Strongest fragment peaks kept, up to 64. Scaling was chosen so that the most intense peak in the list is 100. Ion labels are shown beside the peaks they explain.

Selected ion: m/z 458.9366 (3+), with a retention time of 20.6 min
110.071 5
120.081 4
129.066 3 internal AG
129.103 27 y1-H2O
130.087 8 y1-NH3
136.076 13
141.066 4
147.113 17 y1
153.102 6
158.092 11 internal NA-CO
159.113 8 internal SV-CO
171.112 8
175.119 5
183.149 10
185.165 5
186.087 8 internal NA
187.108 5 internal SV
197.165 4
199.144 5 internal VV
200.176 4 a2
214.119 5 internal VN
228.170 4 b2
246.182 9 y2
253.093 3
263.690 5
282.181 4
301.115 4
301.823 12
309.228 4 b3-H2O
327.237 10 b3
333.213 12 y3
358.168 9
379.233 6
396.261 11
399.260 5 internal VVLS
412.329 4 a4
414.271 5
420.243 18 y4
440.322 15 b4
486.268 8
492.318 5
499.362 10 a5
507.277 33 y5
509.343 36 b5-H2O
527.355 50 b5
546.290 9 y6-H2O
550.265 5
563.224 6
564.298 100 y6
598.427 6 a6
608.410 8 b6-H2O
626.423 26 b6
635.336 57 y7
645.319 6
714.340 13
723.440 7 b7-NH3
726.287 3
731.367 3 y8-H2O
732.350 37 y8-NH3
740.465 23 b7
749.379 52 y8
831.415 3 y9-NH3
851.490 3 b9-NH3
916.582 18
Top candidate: KVVLSVNAGSSSVK [0.99]
Mods: none; Calculated monoisotopic mass: 1373.7878 Da; Error: +0.1 ppm; Matched intensity: 78%; Taxon: Sordaria macrospora; Neutral mass: 1373.788 Da

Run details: The origin of the sample is Sordaria macrospora. Conditions of this sample: strain: R19027 (wild type); genotype: wild type; genome: PRJNA391581; material: mycelium; time: 7 days; medium: BMM liquid medium; method: trypsin digestion, pH 8. The proteins were cleaved with trypsin.